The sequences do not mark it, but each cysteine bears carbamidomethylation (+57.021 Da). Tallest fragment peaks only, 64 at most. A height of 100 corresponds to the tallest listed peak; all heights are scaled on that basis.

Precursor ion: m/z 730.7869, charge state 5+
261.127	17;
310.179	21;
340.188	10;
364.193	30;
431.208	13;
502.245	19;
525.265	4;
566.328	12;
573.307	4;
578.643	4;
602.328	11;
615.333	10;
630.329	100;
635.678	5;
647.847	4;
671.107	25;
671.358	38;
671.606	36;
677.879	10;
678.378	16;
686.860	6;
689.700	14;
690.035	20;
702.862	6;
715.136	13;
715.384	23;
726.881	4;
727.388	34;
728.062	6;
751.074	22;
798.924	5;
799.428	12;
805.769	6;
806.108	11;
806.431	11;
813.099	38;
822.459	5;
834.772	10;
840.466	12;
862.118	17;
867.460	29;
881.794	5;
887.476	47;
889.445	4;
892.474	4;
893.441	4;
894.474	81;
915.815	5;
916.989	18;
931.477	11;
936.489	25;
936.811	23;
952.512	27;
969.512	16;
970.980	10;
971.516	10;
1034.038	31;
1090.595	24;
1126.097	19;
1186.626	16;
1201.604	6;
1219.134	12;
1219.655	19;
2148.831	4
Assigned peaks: 310.179: y2 +YK, 677.879: y11^2, 798.924: y13^2 +NQ, 867.460: y14^2 +H, 578.643: y14^3, 916.989: y15^2 +V, 952.512: y16^2 +A, 1034.038: y17^2 +Y, 689.700: y17^3, 1090.595: y18^2 +L, 1126.097: y19^2 +A, 751.074: y19^3, 1219.134: y20^2 +W, 813.099: y20^3, 862.118: y21^3 +F, 894.474: y22^3 +P, 261.127: b2 +LM[+15.9949], 573.307: b6, 630.329: b7 +G, 727.388: b8 +P, 840.466: b9 +L, 969.512: b10 +E, 566.328: b7-CH4SO, 822.459: b9-H2O, 340.188: int(PLE), 431.208: int(PFW), 502.245: int(PFWA), 615.333: int(PFWAL), 678.378: y11^2 isotope, 690.035: y17^3 isotope
Possible identities:
#1 LM[+15.9949]LAAGGPLEPFWALYAVHNQPHVRELLAEYK [99%]
Mods: oxidation on M2
Molecular formula: C171H257N43O44S
Calculated monoisotopic mass: 3648.8915 Da
Share of listed intensity explained: 59%
Bonds covered: 17 of 31
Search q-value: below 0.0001
Protein match: Sulfite oxidase, mitochondrial (Suox, Q8R086)
Location: 126-157
Species: Mus musculus

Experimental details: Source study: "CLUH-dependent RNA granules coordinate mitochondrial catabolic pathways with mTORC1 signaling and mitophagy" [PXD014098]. Sampled organism(s): Mus musculus. Sample details: material: primary hepatocytes; genotype: liver-specific Cluh knockout. Digestion: trypsin. The mass spectrometer used was Q Exactive, with HCD as the fragmentation method.